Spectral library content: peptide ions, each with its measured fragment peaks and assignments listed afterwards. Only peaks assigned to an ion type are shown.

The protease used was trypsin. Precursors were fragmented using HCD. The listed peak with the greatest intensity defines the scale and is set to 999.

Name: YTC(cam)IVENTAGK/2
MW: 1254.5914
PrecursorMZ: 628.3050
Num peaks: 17
102.056 64 E immonium
129.103 139 y1-H2O
130.087 41 y1-NH3
133.043 145 C(cam) immonium
136.076 999 Y immonium
147.113 75 y1
204.135 48 y2
237.123 100 a2
257.163 36 y3-H2O
262.087 51 internal TC(cam)
275.172 36 y3
407.141 52 b3-H2O
490.266 44 y5
619.307 95 y6
718.374 152 y7
831.458 91 y8
991.489 72 y9
Assignment confidence: 0.99

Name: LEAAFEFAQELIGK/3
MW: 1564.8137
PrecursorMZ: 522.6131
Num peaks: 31
120.081 999 F immonium
129.103 111 y1-H2O
130.086 61 y1-NH3
147.113 83 y1
186.124 45 y2-H2O
191.118 61 internal AF-CO
200.103 103 internal AQ
204.134 337 y2
215.139 188 a2
219.113 73 internal AF
243.134 203 b2
258.109 77 internal QE
272.124 59 internal EAA
277.118 93 internal FE
290.150 49 internal AAF
314.171 134 b3
317.219 150 y3
329.146 80 internal AQE
348.156 58 internal AFE
371.193 81 internal QEL
385.209 61 b4
419.191 47 internal EAAF
430.304 95 y4
442.233 46 internal AQEL
532.277 59 b5
559.346 132 y5
661.322 79 b6
670.381 90 y6-NH3
687.405 125 y6
758.440 94 y7
905.506 44 y8
Assignment confidence: 0.99

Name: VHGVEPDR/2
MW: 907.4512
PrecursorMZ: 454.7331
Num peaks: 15
70.066 296 P immonium
72.082 287 V immonium
84.045 824 E-H2O immonium
88.040 290 D immonium
102.056 893 E immonium
110.072 999 H immonium
112.088 119 R-NH3 immonium
175.120 805 y1
209.140 216 a2
237.135 603 b2
294.157 135 b3
387.200 136 y3
396.197 167 y7-H2O++
405.199 740 y7++
672.333 797 y6
Assignment confidence: 0.99